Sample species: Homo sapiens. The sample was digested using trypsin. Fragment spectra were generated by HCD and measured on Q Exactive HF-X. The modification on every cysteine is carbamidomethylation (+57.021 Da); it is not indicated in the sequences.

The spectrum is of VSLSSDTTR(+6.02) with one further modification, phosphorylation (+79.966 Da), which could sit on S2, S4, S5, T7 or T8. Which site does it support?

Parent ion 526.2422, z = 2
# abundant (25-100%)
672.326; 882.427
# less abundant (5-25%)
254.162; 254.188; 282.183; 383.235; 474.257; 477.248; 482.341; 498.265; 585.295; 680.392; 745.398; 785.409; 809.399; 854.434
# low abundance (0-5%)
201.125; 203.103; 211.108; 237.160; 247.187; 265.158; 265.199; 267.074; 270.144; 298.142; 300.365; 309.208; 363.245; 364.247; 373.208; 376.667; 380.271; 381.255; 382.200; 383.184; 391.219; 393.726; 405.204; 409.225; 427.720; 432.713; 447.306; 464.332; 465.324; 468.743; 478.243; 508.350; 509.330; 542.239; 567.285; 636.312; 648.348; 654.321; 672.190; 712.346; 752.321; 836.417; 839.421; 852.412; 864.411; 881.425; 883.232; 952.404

The ions b_2 at 267.074 and y_7 at 785.409 fit S2 and not S4. For b_2 at 267.074, y_5 at 585.295 and y_7 at 785.409, S2 gives a match and placement on S5 gives none. y_3 at 383.235, y_5 at 585.295 and y_7 at 785.409 can be explained by S2 but not by T7. site: S2 | peptide: VS(+79.97)LSSDTTR(+6.02).

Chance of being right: 0.99
Fragment annotation:
y_2-NH3: 265.16
b_2: 267.07
y_2: 282.18
y_3: 383.24
y_8-H3PO4^2+: 427.72
precursor-H3PO4^2+: 477.25
y_4: 498.27
y_5-H2O: 567.29
y_5: 585.30
y_6-H2O: 654.32
y_6: 672.33
y_7: 785.41
y_8-H3PO4: 854.43
y_8: 952.40